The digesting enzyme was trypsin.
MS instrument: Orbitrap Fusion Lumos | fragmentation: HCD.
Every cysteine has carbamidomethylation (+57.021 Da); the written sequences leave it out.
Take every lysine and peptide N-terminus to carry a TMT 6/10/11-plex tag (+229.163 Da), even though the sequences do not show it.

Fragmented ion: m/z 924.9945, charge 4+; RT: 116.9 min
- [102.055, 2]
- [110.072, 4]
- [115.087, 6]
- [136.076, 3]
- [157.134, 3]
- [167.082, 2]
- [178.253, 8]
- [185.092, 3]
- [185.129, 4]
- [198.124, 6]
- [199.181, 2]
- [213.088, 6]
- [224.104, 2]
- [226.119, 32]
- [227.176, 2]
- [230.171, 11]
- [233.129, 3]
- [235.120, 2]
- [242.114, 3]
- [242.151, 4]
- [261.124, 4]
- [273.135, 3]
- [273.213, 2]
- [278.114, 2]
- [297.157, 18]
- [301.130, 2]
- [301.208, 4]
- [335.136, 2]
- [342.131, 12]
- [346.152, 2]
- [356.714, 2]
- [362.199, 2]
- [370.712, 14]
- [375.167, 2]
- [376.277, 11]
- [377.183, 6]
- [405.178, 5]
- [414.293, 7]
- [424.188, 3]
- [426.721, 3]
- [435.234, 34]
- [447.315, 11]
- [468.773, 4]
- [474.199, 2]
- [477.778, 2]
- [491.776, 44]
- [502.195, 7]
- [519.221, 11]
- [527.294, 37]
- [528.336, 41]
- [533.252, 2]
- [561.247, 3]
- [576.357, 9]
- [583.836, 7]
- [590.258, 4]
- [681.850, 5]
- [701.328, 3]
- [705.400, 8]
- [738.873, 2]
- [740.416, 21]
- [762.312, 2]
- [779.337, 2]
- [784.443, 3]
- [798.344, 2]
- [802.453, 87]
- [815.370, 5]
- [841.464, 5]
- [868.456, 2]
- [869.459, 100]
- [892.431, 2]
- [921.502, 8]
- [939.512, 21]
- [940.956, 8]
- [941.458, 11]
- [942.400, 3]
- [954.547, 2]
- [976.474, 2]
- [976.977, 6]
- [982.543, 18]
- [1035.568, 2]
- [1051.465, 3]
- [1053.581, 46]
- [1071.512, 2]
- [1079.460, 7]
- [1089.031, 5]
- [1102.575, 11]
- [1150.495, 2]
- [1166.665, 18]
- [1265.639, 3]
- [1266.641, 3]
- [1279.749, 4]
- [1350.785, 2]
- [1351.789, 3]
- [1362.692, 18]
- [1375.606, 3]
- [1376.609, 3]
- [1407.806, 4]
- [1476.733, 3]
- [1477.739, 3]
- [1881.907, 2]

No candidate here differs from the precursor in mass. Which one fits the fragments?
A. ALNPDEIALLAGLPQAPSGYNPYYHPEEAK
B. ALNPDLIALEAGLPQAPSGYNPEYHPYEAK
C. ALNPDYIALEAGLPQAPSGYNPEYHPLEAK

Best fit: A
Totals of matched b and y ions: 27 for A, 19 for B and 7 for C.

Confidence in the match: 99%
Identified fragments: 376.277 [y1]; 447.315 [y2]; 576.357 [y3]; 705.400 [y4]; 802.453 [y5]; 939.512 [y6]; 1102.575 [y7]; 1265.639 [y8]; 1362.692 [y9]; 681.850 [y9++]; 1476.733 [y10]; 738.873 [y10++]; 892.431 [y13++]; 940.956 [y14++]; 976.474 [y15++]; 1089.031 [y17++]; 301.208 [b1]; 414.293 [b2]; 528.336 [b3]; 740.416 [b5]; 869.459 [b6]; 982.543 [b7]; 1053.581 [b8]; 1166.665 [b9]; 1279.749 [b10]; 1350.785 [b11]; 1407.806 [b12]; 784.443 [y5-H2O]; 921.502 [y6-H2O]; 1035.568 [b8-H2O]; 273.213 [a1]; 841.464 [a6]; 954.547 [a7]; 157.134 [internal IA-CO]; 167.082 [internal PS-H2O]; 185.092 [internal PS]; 185.129 [internal IA]; 198.124 [internal PQ-CO]; 199.181 [internal LL-CO]; 213.088 [internal PD]; 224.104 [internal PSG-H2O]; 226.119 [internal PQ]; 227.176 [internal LL]; 233.129 [internal PY-CO]; 235.120 [internal HP]; 242.114 [internal PSG]; 242.151 [internal LAG]; 261.124 [internal PY]; 273.135 [internal YH-CO]; 278.114 [internal YN]; 297.157 [internal PQA]; 301.130 [internal YH]; 335.136 [internal GYN]; 342.131 [internal PDE]; 375.167 [internal YNP]; 405.178 [internal PSGY]; 424.188 [internal PYY]; 519.221 [internal PSGYN]; 561.247 [internal PYYH]; 102.055 [immonium E]; 110.072 [immonium H]; 136.076 [immonium Y]; 230.171 [whole tag]; 941.458 [y14++ M+1]; 1266.641 [y8 M+1]; 1351.789 [b11 M+1]; 1477.739 [y10 M+1]